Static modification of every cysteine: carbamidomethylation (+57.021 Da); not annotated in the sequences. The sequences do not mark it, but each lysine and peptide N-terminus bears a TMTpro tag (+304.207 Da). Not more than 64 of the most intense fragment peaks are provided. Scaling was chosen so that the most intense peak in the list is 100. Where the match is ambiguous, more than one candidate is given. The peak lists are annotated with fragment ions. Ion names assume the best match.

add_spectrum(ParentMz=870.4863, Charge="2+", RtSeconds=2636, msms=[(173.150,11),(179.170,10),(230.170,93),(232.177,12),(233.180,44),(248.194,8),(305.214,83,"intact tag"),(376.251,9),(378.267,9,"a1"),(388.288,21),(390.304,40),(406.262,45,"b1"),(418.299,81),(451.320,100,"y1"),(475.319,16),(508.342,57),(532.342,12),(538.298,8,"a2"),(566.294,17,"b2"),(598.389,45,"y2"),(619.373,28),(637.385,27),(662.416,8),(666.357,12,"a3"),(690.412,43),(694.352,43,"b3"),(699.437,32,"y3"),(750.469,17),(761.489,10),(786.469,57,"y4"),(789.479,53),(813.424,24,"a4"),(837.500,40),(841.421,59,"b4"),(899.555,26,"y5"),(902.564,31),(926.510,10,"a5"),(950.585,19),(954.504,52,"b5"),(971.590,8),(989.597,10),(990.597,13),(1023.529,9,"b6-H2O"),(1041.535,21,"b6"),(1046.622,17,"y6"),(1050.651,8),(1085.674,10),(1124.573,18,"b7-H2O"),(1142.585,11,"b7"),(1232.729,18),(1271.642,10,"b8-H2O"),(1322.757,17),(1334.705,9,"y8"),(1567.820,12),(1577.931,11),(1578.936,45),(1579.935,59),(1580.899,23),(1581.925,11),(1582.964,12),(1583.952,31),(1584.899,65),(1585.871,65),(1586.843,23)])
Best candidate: TCQFLSTFK 0.99
Precursor error: +0.4 ppm | Share of listed intensity explained: 39% | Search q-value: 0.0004 | Taxon: Homo sapiens | Precursor neutral mass: 1738.958 Da | Order not fixed by the main ion series: none

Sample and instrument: Sample organism: Homo sapiens. The sample: material: cells; health: childhood B cell precursor acute lymphoblastic leukemia; extract: soluble protein after heat treatment; fraction: 56. Peptides were produced with trypsin as the protease. Mass spectrometer Q Exactive HF, fragmentation HCD.